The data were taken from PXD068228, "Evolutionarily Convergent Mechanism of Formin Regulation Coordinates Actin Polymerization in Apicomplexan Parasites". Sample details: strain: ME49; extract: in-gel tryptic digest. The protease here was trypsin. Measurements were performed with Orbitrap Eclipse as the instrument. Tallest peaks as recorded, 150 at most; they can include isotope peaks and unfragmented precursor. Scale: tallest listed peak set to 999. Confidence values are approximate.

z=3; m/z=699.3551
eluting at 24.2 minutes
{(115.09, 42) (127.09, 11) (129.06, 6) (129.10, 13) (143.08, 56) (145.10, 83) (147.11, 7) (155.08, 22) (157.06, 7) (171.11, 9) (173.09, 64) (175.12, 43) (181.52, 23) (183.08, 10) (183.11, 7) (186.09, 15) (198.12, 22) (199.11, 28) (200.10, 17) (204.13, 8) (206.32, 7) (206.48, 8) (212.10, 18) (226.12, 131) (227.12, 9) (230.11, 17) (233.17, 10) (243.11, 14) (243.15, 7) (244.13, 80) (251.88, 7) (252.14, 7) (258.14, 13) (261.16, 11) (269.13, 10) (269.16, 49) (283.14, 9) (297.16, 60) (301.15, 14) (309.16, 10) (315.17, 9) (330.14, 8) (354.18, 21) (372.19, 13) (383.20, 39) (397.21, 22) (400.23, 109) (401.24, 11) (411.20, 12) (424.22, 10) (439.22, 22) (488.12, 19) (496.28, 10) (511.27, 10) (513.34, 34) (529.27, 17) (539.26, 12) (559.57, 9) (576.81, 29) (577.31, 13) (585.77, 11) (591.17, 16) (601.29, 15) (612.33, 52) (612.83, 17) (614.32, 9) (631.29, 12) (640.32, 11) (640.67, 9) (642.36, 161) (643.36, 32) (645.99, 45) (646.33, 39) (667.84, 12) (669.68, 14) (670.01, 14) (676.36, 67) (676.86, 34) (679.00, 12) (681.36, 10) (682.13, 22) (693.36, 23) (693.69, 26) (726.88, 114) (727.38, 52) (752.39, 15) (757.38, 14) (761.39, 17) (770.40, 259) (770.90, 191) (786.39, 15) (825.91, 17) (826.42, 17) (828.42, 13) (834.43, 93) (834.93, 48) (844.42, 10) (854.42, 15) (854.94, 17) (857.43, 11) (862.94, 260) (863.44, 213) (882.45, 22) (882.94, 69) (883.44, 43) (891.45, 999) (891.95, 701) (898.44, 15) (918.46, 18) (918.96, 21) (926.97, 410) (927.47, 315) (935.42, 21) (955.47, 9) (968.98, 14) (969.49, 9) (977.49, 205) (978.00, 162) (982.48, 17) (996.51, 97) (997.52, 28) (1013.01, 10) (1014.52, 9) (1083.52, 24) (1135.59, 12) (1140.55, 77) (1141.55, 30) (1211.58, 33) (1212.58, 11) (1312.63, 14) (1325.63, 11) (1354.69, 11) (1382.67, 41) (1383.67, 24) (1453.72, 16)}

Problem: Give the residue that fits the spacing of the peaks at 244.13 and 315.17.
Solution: They sit 71.04 apart, and that matches alanine (A) (residue mass 71.04).

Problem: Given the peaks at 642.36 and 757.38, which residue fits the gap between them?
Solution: The gap amounts to 115.02; the matching residue is aspartate (D) at residue mass 115.03.

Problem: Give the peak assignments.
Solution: a2 at 115.09, internal AG at 129.06, b2 at 143.08, internal AT-CO at 145.10, internal AT-H2O at 155.08, internal AT at 173.09, y1 at 175.12, internal GQ at 186.09, internal QA at 200.10, internal TQ-H2O at 212.10, b3-H2O at 226.12, b3-H2O iso1 at 227.12, internal TQ at 230.11, internal GGQ at 243.11, b3 at 244.13, internal TQA-H2O at 283.14, b4-H2O at 297.16, internal TQA at 301.15, b4 at 315.17, internal GGQS at 330.14, b5-H2O at 354.18, b5 at 372.19, y3-NH3 at 383.20, y3 at 400.23, y3 iso1 at 401.24, b6-H2O at 411.20, y4-H2O at 511.27, y4 at 529.27, b7-H2O at 539.26, y10^2 at 576.81, y10^2 iso1 at 577.31, y11^2 at 612.33, y11^2 iso1 at 612.83, y5 at 642.36, y5 iso1 at 643.36, y12^2 at 676.36, y12^2 iso1 at 676.86, prec-H2O^3 at 693.36, prec-H2O^3 iso1 at 693.69, y13^2 at 726.88, y13^2 iso1 at 727.38, y6 at 757.38, y14-H2O^2 at 761.39, y14^2 at 770.40, y14^2 iso1 at 770.90, y15-NH3^2 at 825.91, y15-NH3^2 iso1 at 826.42, y7 at 828.42, y15^2 at 834.43, y15^2 iso1 at 834.93, y16-NH3^2 at 854.42, y16^2 at 862.94, y16^2 iso1 at 863.44, y17-H2O^2 at 882.45, y17-NH3^2 at 882.94, y17-NH3^2 iso1 at 883.44, y17^2 at 891.45, y17^2 iso1 at 891.95, y18-NH3^2 at 918.46, y18-NH3^2 iso1 at 918.96, y18^2 at 926.97, y18^2 iso1 at 927.47, y19-NH3^2 at 968.98, y19-NH3^2 iso1 at 969.49, y19^2 at 977.49, y19^2 iso1 at 978.00, y9 at 996.51, y9 iso1 at 997.52, y20^2 at 1013.01, b12-NH3 at 1083.52, y10-NH3 at 1135.59

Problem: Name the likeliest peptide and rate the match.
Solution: AATAGGQSTQARPAADLEPQR
How sure: high

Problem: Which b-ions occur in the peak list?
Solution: b2, b3, b4 and b5.

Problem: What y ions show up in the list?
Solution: y1, y3, y4, y5, y6, y7, y9, y10, y11, y12, y13, y14, y15, y16, y17, y18, y19 and y20.

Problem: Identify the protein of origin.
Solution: Calreticulin family protein (TGME49_310320, A0A125YME5), residues 122 to 142.

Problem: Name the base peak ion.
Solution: Identity of m/z 891.45: y17^2 - the last 17 residues (GGQSTQARPAADLEPQR), charge 2+.